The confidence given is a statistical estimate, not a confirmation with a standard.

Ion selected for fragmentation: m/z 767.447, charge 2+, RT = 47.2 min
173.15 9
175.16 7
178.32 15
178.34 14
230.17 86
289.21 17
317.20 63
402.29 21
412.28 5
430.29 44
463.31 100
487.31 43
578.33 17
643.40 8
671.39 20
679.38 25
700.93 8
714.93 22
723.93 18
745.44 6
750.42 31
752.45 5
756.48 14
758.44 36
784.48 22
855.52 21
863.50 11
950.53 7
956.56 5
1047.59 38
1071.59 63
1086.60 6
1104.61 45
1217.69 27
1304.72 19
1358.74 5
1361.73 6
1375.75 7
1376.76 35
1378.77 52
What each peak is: 230.17 [cleaved tag], 289.21 [a(1)], 317.20 [b(1)], 402.29 [a(2)], 412.28 [b(2)-H2O], 430.29 [b(2)], 463.31 [y(2)], 487.31 [b(3)], 578.33 [y(3)], 643.40 [a(5)], 671.39 [b(5)], 679.38 [y(4)], 714.93 [b(10)^2+], 750.42 [y(5)], 756.48 [a(6)], 758.44 [prec-H2O^2+], 784.48 [b(6)], 855.52 [b(7)], 863.50 [y(6)], 950.53 [y(7)], 956.56 [b(8)], 1047.59 [y(8)], 1071.59 [b(9)], 1086.60 [y(9)-H2O], 1104.61 [y(9)], 1217.69 [y(10)]
Rank 1: (+229.16)-SLGPSLATDK(+229.16)S
Confidence: 0.99
Not ruled out: none
Theoretical neutral mass: 1532.8816 Da
Backbone bonds with an ion: 10 of 10
Protein match: Thioredoxin-related transmembrane protein 1 (TMX1, Q9H3N1)
Protein positions: 270-280
Measured neutral mass: 1532.879 Da

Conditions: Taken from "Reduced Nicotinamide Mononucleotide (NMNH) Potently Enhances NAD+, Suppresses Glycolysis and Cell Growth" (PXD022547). Sample: Homo sapiens. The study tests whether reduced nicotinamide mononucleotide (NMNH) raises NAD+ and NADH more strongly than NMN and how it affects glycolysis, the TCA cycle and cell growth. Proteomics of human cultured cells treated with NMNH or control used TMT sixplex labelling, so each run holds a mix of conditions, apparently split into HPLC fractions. Recorded for this sample: material: cultured cells. Cleavage enzyme: trypsin. Spectra were recorded on Orbitrap Fusion Lumos using HCD fragmentation.